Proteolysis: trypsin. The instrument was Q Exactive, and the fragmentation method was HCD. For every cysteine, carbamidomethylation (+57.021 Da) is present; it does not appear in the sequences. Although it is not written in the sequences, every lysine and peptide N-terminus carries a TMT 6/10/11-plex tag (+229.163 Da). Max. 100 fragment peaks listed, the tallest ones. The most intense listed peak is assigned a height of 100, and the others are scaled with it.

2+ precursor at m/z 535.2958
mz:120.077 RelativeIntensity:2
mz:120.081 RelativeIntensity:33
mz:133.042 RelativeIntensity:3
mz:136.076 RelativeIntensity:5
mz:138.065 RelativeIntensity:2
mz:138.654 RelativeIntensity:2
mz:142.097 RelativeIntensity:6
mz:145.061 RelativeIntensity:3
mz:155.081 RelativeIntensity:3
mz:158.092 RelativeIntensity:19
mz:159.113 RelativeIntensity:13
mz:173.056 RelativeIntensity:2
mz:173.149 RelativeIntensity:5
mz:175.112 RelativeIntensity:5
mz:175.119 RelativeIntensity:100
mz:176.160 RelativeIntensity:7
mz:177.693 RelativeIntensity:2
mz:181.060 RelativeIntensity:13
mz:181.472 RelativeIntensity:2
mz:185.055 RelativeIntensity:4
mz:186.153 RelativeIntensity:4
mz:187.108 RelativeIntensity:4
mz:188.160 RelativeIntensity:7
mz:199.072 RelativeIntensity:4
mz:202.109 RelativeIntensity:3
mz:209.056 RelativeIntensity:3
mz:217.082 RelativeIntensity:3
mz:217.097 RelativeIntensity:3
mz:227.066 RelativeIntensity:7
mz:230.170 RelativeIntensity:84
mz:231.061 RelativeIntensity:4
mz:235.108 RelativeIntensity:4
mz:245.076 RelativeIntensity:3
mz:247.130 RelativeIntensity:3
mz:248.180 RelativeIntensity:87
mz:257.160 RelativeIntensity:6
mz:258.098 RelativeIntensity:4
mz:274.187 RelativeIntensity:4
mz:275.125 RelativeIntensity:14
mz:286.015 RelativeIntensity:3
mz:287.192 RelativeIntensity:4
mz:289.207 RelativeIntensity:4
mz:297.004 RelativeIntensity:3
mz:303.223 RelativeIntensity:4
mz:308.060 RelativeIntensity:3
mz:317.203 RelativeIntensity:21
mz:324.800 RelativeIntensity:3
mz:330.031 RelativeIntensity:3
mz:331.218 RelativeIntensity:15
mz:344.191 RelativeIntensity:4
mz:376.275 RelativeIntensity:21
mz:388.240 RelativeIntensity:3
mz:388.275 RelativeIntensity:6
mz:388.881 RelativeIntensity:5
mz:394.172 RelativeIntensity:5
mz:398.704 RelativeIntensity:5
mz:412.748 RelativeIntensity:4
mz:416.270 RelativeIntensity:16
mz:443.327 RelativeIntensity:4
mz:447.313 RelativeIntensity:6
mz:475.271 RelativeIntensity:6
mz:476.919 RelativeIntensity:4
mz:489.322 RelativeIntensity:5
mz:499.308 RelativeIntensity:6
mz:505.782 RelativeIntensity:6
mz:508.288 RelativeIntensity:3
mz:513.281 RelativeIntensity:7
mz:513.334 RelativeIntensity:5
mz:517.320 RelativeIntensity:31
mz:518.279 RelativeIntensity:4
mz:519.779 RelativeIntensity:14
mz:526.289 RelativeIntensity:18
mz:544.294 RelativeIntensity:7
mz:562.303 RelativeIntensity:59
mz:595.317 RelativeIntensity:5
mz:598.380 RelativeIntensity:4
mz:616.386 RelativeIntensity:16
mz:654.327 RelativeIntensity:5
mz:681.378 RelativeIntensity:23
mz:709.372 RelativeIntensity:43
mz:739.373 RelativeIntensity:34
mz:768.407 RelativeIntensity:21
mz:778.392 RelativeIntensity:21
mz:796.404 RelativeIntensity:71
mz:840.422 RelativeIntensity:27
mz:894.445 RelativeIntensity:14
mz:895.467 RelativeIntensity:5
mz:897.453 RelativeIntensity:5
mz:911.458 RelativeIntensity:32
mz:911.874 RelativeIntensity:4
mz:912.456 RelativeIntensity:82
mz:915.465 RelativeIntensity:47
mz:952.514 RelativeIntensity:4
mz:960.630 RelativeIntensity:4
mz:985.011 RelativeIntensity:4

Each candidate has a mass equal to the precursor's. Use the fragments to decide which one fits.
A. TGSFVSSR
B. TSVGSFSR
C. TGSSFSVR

Option C: TGSSFSVR. Matched b and y ions per candidate: 7 for A, 5 for B and 12 for C.

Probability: 0.99
Identified fragments: imm(F) at 120.081; y1-NH3 at 158.092; y1 at 175.119; whole tag at 230.170; y2-NH3 at 257.160; y2 at 274.187; a1 at 303.223; b1 at 331.218; y3-NH3 at 344.191; b2 at 388.240; b3 at 475.271; y4 at 508.288; parent-H2O++ at 526.289; b4-H2O at 544.294; b4 at 562.303; y5 at 595.317; a5 at 681.378; b5 at 709.372; y7 at 739.373; a6 at 768.407; b6-H2O at 778.392; b6 at 796.404; b7 at 895.467